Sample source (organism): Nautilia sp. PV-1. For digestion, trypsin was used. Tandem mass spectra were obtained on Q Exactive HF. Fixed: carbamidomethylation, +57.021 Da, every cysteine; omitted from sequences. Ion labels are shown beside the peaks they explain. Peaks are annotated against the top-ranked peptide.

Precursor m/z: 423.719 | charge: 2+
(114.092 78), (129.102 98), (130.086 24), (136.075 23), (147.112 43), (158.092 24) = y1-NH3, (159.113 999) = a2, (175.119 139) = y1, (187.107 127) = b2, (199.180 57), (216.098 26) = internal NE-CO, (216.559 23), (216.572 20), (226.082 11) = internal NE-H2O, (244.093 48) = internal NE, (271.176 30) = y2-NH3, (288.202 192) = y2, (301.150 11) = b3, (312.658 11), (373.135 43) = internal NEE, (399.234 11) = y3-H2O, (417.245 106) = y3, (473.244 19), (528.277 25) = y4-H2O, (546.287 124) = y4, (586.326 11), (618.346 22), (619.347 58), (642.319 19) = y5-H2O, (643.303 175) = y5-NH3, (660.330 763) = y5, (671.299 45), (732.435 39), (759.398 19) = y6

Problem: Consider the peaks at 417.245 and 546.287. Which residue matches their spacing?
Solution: Here the gap is 129.042, a match for glutamate (E) with its residue mass of 129.043.

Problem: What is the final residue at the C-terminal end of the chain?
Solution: That is arginine (R).

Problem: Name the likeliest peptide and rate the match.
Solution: SVNEELR - 0.99

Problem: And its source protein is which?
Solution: Aspartate--tRNA(Asp/Asn) ligase (aspS, B9L9Y6, Nautilia profundicola), residues 117 to 123.

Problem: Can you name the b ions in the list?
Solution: b2 and b3.

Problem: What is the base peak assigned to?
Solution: You are looking at a2 at m/z 159.113, which corresponds to the first 2 residues (SV), charge 1+, minus CO.